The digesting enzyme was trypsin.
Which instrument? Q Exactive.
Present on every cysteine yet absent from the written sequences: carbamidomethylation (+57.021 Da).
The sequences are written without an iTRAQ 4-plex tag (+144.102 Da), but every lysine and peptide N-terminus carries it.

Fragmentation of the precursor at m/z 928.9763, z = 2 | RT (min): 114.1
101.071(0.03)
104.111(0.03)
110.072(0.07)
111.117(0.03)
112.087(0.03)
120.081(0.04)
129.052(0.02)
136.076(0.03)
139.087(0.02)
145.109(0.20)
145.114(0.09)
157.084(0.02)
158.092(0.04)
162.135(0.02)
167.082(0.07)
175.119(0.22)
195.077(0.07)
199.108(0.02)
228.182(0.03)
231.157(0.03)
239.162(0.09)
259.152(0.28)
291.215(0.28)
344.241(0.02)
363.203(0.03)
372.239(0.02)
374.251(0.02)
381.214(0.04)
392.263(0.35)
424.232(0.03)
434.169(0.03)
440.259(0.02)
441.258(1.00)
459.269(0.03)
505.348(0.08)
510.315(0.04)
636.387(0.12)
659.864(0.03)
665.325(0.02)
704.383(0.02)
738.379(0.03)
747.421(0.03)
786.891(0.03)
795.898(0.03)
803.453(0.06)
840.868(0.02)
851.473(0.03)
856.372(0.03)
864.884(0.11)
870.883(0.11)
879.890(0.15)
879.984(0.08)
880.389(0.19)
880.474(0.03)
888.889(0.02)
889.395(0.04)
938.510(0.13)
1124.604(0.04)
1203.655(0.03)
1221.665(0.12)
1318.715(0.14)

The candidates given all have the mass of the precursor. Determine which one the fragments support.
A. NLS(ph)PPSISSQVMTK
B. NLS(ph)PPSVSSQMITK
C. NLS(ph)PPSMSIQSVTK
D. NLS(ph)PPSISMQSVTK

Answer: B

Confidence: 0.99
Fragment annotation: 441.258 is b3-H3PO4+; 392.263 is y2+; 259.152 is b1+; 291.215 is y1+; 145.109 is tag ion; 1318.715 is y11+; 938.510 is y7+; 1221.665 is y10+; 636.387 is y4+; 505.348 is y3+; 879.984 is precursor-H3PO4++; 1124.604 is y9+; 381.214 is internal-PPSV; 659.864 is y11++; 747.421 is y5-NH3+; 1203.655 is y10-H2O+; 101.071 is imm(Q); 434.169 is internal-SSQM; 851.473 is y6+; 231.157 is a1+; 344.241 is a2+; 374.251 is y2-H2O+; 372.239 is b2+